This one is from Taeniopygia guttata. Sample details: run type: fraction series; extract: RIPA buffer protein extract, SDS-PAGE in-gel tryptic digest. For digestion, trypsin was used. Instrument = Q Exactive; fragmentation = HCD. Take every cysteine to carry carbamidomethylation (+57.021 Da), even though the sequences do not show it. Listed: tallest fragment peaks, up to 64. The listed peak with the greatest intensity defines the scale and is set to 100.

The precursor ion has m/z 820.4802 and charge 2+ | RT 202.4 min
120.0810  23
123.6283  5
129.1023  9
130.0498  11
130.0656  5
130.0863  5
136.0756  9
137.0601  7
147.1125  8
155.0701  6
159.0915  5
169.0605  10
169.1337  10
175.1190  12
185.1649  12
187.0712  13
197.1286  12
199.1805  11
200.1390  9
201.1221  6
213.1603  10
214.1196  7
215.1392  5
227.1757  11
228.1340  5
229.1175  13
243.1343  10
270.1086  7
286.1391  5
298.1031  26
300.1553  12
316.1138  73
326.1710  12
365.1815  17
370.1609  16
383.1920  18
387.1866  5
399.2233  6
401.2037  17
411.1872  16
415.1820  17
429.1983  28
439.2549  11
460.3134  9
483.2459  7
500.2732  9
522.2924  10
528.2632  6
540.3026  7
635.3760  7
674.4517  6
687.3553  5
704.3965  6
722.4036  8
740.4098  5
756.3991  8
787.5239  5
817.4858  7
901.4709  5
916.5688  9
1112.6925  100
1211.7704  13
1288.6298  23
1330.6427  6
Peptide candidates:
- EGEIVPVEITISLLK, probability 0.99
Molecular formula: C75H130N16O24
Error: +0.9 ppm
Share of listed intensity explained: 64%
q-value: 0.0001
Organism: Taeniopygia guttata
Stretches of unproven order: E1-G2, P6-V7, T10-I11, S12-L14
Peak identities: 1112.6925 [y10], 316.1138 [b3], 429.1983 [b4], 298.1031 [b3-H2O], 401.2037 [a4], 411.1872 [b4-H2O], 187.0712 [b2], 229.1175 [internal VE], 1211.7704 [y11], 300.1553 [internal GEI], 197.1286 [internal VP], 185.1649 [internal IV-CO], 326.1710 [internal PVE], 199.1805 [internal LL-CO], 439.2549 [internal EIVP], 227.1757 [internal LL], 169.0605 [b2-H2O], 169.1337 [internal VP-CO], 243.1343 [internal EI], 213.1603 [internal IV], 500.2732 [a5], 129.1023 [y1-H2O], 916.5688 [y8], 460.3134 [y4], 147.1125 [y1], 540.3026 [internal PVEIT], 201.1221 [internal IS], 528.2632 [b5], 674.4517 [y6], 399.2233 [internal GEIV], 787.5239 [y7], 130.0863 [y1-NH3], 215.1392 [internal IT]